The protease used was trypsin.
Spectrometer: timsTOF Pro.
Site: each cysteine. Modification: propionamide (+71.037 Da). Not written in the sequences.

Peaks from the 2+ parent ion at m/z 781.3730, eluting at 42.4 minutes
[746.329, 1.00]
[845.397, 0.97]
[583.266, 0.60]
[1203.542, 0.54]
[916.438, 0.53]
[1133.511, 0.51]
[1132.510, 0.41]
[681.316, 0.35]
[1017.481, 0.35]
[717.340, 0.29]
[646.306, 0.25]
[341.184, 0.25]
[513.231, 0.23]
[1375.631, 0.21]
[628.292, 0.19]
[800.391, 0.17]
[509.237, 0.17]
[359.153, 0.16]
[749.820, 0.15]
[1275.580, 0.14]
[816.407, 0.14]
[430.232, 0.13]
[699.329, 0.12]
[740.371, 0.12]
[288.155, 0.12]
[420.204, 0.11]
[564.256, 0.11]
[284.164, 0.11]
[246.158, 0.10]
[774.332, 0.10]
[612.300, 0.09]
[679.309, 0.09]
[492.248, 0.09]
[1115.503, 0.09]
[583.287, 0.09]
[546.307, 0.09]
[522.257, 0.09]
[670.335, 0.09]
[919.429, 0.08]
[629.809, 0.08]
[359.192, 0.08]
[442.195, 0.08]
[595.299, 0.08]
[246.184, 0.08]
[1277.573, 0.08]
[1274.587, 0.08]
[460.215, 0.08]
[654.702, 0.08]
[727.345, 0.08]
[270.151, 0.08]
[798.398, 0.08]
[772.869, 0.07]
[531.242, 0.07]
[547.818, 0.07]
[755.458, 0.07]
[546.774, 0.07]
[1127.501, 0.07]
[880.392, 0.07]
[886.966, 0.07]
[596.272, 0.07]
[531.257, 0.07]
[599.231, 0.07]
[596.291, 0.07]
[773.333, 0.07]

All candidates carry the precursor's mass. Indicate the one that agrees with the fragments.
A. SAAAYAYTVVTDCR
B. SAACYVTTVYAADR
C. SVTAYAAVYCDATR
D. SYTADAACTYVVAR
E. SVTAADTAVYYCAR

E
The b and y ion matches total 0 for A, 0 for B, 6 for C, 1 for D and 18 for E.

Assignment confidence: 0.99
Annotation: 246.16 -> y2; 420.20 -> y3; 583.27 -> y4; 746.33 -> y5; 845.40 -> y6; 916.44 -> y7; 1017.48 -> y8; 509.24 -> y8++; 1132.51 -> y9; 1203.54 -> y10; 1274.59 -> y11; 1375.63 -> y12; 288.16 -> b3; 359.19 -> b4; 430.23 -> b5; 646.31 -> b7; 717.34 -> b8; 816.41 -> b9; 679.31 -> y12-H2O++; 341.18 -> b4-H2O; 628.29 -> b7-H2O; 699.33 -> b8-H2O; 798.40 -> b9-H2O; 359.15 -> int(TAAD); 1133.51 -> y9 isotope